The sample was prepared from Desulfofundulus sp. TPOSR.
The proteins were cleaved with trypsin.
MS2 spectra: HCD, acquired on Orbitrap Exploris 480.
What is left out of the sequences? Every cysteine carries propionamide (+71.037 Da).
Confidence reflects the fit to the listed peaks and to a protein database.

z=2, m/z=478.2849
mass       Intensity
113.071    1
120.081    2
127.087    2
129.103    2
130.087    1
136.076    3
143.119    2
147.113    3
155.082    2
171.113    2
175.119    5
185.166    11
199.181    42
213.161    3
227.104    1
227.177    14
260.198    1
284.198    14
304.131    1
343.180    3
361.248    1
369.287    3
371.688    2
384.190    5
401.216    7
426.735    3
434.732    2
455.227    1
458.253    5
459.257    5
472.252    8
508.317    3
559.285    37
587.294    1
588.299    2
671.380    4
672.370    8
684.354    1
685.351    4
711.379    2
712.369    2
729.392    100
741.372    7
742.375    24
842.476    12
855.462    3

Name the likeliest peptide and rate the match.
LLGLSAPER [99%]

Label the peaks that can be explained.
m/z 143.12: internal LG-CO
m/z 171.11: internal LG
m/z 175.12: y1
m/z 199.18: a2
m/z 227.10: internal PE
m/z 227.18: b2
m/z 284.20: b3
m/z 384.19: y3-NH3
m/z 401.22: y3
m/z 455.23: y4-NH3
m/z 472.25: y4
m/z 559.29: y5
m/z 672.37: y6
m/z 711.38: y7-H2O
m/z 712.37: y7-NH3
m/z 729.39: y7
m/z 842.48: y8
Probable second peptide in the scan: VLGPEPWR (2+, m/z 477.27): b2 213.16, y3 458.25, y4 587.29, y5 684.35, y6 741.37